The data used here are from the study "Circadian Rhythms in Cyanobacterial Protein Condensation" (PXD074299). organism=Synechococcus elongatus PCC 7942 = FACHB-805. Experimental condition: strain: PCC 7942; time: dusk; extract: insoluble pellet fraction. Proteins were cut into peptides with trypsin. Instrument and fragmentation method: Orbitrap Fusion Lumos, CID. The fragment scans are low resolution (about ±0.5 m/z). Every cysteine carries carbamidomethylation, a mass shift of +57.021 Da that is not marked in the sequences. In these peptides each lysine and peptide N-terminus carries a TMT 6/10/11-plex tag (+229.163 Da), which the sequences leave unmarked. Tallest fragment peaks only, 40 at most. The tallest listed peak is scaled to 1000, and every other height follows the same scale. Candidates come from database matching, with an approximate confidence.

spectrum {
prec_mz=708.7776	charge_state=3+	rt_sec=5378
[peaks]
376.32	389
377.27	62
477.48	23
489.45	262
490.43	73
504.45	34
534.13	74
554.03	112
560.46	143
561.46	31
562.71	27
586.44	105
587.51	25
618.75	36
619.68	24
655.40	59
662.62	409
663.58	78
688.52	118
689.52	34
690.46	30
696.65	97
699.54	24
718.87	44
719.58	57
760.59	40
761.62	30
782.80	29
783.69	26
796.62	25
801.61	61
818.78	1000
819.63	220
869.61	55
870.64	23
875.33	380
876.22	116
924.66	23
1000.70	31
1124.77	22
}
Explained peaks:
y1 +K 376.32
y2 +I 489.45
y3 +A 560.46
y4 +Q 688.52
y5 +I 801.61
y7 +QA 1000.70
b4 586.44
b6 +PI 796.62
b8 +GA 924.66
b10 +TV 1124.77
b12^2 +QA 662.62
b15^2 +IQA 818.78
b16^2 +I 875.33
b9-H2O^2 504.45
b10-H2O^2 554.03
y1+i 377.27
y2+i 490.43
y3+i 561.46
b4+i 587.51
y4+i 689.52
Peptide matches:
#1 SLGVPIGATVQAIQAIK | 99%
Molecular formula: C91[13C]8H172N22[15N]2O26
Calculated monoisotopic mass: 2123.3084 Da
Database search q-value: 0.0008
Protein match: Allophycocyanin beta chain (apcB, P06113)
Position in protein: 118-134
Protein's organism: Synechococcus sp.
Measured neutral mass: 2123.311 Da
Cleavage: one end was not made by the enzyme